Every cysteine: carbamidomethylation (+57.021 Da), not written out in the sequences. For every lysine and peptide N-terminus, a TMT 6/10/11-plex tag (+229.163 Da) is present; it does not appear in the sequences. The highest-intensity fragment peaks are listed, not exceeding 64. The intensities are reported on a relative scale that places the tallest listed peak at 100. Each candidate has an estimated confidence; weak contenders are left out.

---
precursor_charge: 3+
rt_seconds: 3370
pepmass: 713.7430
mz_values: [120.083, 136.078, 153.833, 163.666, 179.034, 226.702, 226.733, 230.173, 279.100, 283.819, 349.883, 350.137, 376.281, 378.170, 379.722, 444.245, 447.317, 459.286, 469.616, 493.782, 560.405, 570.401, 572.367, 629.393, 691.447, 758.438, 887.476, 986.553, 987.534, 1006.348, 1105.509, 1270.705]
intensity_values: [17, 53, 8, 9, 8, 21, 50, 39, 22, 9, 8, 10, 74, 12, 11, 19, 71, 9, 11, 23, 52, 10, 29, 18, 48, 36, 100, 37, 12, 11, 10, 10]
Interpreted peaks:
136.078  imm Y
230.173  whole tag
279.100  int(YD)
350.137  int(YDA)
376.281  y1
378.170  int(VYD)
447.317  y2
459.286  b3
560.405  y3
572.367  b4
629.393  b5
691.447  y4
758.438  b6
887.476  b7
986.553  b8
Match: AASLGEEVYDALMLAK - very strong
Chemical formula: C90[13C]8H161N19[15N]2O29S; Theoretical neutral mass: 2138.1699 Da; Precursor error: +17.4 ppm; Explained intensity: 71%; Backbone bonds with an ion: 10 of 15; Neutral mass: 2138.207 Da

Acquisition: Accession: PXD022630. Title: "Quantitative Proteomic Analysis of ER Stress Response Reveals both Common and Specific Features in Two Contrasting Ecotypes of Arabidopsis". Source species: Arabidopsis thaliana. Conditions of this sample: material: whole seedlings. The peptides come from proteins digested with trypsin. Data were collected with HCD fragmentation on Q Exactive.